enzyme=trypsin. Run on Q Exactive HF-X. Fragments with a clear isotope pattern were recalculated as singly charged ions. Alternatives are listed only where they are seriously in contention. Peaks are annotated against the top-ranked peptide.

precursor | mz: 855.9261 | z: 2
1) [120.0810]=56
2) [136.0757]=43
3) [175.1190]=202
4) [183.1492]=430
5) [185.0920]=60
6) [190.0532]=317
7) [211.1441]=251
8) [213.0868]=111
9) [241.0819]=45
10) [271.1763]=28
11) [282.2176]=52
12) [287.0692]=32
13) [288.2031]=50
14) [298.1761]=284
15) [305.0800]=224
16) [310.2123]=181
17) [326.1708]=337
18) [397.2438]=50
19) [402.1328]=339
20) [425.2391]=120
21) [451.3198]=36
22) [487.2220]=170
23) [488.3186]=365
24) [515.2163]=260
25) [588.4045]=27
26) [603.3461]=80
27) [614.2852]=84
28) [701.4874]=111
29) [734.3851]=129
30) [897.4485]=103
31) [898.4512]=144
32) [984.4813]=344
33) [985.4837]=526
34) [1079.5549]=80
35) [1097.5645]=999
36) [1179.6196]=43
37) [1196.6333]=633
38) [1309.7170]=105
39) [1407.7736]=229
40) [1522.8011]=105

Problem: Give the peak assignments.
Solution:
y1	175.1190
y2	288.2031
y4	488.3186
y5	603.3461
y6	734.3851
y7	897.4485
y8	984.4813
y9	1097.5645
y10	1196.6333
y11	1309.7170
b1	190.0532
b2	305.0800
b3	402.1328
b4	515.2163
b5	614.2852
y2-NH3	271.1763
y9-H2O	1079.5549
b2-CH4SO	241.0819
b2-H2O	287.0692
a4	487.2220
int PI-CO	183.1492
int DP-CO	185.0920
int PI	211.1441
int DP	213.0868
int PIV	310.2123
int DPI	326.1708
int DPIV	425.2391
imm Y	136.0757

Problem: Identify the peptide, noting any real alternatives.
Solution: [Acetyl]-M[Oxidation]DPIVLSYMDSLLR [0.99]

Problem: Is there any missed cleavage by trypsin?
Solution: No missed cleavages.